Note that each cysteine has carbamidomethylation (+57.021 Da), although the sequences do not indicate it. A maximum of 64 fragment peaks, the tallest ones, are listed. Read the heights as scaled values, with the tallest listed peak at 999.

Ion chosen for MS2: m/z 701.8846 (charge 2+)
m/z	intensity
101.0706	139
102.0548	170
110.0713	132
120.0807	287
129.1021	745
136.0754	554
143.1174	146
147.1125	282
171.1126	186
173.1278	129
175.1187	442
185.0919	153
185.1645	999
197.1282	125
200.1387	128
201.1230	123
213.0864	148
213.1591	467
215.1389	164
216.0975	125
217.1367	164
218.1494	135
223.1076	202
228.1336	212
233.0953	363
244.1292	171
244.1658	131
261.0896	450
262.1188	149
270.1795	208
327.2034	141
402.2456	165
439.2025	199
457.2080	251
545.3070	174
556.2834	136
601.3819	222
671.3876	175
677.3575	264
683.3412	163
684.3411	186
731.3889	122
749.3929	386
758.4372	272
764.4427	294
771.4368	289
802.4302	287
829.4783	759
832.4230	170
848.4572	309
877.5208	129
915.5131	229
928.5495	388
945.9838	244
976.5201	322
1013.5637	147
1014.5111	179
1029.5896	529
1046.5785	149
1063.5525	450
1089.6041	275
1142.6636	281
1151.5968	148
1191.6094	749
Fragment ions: 147.1125 is y1+ +K, 218.1494 is y2+ +A, 758.4372 is y7+, 829.4783 is y8+ +A, 928.5495 is y9+ +V, 1029.5896 is y10+ +T, 1142.6636 is y11+ +L, 261.0896 is b2+ +EM, 129.1021 is y1-H2O+, 200.1387 is y2-H2O+, 201.1230 is y2-NH3+, 457.2080 is b4-H2O+, 556.2834 is b5-H2O+, 102.0548 is a1+, 233.0953 is a2+
Candidate: EMLTVANAELLAK, very high, 99%
Mods: none; Elemental formula: C61H107N15O20S; Mass error: +0.6 ppm; Matched intensity: 29%; Order not fixed by the main ion series: E1-M2, N7-L11

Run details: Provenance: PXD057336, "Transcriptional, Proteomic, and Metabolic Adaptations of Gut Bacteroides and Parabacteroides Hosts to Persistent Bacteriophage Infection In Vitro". Digestion protease: trypsin. These are HCD spectra acquired on Orbitrap Exploris 480.